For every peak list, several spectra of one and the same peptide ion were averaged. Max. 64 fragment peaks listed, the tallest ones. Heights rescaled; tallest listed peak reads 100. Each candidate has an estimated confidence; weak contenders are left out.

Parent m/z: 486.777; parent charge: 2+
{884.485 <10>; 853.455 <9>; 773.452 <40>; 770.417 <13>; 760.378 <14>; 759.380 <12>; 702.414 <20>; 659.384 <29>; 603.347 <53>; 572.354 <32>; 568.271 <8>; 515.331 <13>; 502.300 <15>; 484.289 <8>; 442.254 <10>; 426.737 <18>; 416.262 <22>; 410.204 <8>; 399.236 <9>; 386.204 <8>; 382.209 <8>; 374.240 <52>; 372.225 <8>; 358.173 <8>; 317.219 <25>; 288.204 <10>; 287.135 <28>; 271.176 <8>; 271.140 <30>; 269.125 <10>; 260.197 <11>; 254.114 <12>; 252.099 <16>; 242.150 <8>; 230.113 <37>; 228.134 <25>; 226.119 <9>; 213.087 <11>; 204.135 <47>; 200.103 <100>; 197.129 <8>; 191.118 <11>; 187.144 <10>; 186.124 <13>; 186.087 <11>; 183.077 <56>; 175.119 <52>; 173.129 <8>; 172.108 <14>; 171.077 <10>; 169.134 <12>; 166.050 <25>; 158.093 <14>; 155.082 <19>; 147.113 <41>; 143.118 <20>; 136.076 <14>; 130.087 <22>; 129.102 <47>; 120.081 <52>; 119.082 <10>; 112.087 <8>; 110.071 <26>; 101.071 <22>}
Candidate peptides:
  AQAVTQGLGK (high, 99%)
Mods: none; Elemental formula: C41H73N13O14; Share of listed intensity explained: 57%; Backbone bonds with an ion: 8 of 9; Organism: Escherichia coli; Residues the ladder does not order: A1-Q2
Fragment assignments:
  147.113 y1
  204.135 y2
  317.219 y3
  374.240 y4
  502.300 y5
  603.347 y6
  702.414 y7
  773.452 y8
  200.103 b2
  271.140 b3
  129.102 y1-H2O
  130.087 y1-NH3
  186.124 y2-H2O
  884.485 y9-NH3
  442.254 y9-H2O++
  183.077 b2-NH3
  254.114 b3-NH3
  172.108 a2
  158.093 internal-QG-CO
  186.087 internal-QG
  228.134 internal-GLG
  230.113 internal-TQ
  269.125 internal-TQG-H2O
  287.135 internal-TQG
  386.204 internal-VTQG
  101.071 imm. Q

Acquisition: The sample material stems from Escherichia coli. Fragmented by HCD.